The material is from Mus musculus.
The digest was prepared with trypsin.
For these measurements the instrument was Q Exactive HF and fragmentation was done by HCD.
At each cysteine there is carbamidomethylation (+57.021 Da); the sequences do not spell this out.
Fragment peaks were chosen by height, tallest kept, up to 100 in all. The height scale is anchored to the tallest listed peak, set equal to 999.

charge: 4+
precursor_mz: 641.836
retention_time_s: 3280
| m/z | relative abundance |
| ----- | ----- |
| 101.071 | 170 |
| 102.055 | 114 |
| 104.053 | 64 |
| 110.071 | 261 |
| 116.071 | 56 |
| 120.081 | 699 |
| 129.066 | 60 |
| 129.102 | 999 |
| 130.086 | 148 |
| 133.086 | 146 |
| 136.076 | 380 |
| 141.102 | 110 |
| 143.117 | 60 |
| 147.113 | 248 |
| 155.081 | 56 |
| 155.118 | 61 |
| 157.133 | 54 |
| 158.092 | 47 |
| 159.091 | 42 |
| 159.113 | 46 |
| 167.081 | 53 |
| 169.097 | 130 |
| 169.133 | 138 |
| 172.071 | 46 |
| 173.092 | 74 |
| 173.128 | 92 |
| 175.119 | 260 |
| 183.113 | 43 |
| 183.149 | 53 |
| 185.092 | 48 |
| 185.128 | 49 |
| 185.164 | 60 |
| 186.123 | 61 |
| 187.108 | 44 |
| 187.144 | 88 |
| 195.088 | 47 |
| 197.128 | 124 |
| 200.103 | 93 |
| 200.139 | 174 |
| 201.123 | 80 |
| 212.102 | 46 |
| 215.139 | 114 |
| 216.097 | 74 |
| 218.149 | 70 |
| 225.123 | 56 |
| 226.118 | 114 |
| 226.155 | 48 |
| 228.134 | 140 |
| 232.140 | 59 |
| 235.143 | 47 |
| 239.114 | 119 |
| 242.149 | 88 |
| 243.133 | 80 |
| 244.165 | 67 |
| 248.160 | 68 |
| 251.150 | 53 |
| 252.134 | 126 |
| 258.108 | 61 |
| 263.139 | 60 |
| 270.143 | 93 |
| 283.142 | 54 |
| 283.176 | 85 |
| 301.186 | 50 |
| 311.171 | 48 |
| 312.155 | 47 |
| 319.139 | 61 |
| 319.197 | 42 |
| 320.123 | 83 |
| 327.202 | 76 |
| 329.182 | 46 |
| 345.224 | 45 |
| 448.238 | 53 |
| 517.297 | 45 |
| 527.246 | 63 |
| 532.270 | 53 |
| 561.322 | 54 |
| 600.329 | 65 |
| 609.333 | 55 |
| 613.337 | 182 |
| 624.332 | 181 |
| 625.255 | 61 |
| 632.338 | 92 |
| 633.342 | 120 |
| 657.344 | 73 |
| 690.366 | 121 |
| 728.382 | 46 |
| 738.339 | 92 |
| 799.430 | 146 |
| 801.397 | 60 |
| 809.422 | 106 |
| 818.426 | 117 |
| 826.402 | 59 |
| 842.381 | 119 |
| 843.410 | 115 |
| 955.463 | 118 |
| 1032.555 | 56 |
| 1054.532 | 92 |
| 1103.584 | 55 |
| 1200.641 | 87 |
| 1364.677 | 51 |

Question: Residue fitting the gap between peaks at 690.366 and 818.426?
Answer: The gap amounts to 128.060; the matching residue is glutamine (Q) at residue mass 128.059.

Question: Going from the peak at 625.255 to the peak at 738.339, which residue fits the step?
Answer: A gap of 113.084 fits leucine or isoleucine (L/I), residue mass 113.084.

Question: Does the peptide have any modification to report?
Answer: Modifications to report: none.

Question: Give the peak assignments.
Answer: 147.113 -> y(1) +K, 248.160 -> y(2) +T, 319.197 -> y(3) +A, 448.238 -> y(4) +E, 561.322 -> y(5) +L, 690.366 -> y(6) +E, 818.426 -> y(7) +Q, 1032.555 -> y(9) +TL, 1103.584 -> y(10) +A, 1200.641 -> y(11) +P, 239.114 -> b(2) +TH, 625.255 -> b(5) +EEQ, 738.339 -> b(6) +L, 1364.677 -> b(12), 129.102 -> y(1)-H2O, 130.086 -> y(1)-NH3, 116.071 -> y(2)-NH3 2+, 301.186 -> y(3)-H2O, 801.397 -> y(7)-NH3, 101.071 -> Imm-Q, 102.055 -> Imm-E, 110.071 -> Imm-H

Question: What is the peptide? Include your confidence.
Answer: THEEQLKEAQAVPATLQELEATK - secure

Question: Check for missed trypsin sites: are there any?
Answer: 1, C-terminal to K7.

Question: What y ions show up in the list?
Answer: y1, y2, y3, y4, y5, y6, y7, y9, y10 and y11.

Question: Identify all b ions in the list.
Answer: b2, b5, b6 and b12.